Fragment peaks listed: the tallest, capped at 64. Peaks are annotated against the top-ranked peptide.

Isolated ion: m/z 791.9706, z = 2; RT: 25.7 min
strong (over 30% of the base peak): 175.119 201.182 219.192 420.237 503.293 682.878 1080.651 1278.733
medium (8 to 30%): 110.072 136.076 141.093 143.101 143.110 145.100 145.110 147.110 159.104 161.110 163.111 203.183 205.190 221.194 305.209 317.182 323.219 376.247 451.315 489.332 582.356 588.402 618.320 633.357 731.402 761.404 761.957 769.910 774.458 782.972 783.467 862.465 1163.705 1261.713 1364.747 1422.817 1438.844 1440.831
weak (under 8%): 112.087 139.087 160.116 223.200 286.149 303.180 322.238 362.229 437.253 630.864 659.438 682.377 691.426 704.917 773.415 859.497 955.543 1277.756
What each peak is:
y1	175.119
y2	303.180
y4	503.293
y5	618.320
y6	731.402
y7	1163.705
y7^2+	582.356
b1	420.237
b4	1080.651
b7^2+	704.917
y2-17	286.149
prec-18^2+	782.972
prec-17^2+	783.467
immonium R-17	112.087
Shortlist:
1. [iTRAQ8plex]-DK[iTRAQ8plex]LDSIQR (0.99)
Elemental formula: C54[13C]14H119N19[15N]2O21 | Calculated monoisotopic mass: 1581.9300 Da | Explained intensity: 30% | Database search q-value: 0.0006 | Protein's organism: Penaeus vannamei | Residues the ladder does not order: S5-I6

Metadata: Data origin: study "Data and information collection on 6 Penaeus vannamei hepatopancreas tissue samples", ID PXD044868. Sample origin: Penaeus vannamei. Conditions of this sample: material: hepatopancreas; treatment: white spot syndrome virus infection; time: 12 h post infection. Digestion of the proteins employed trypsin. The instrument used was Q Exactive HF.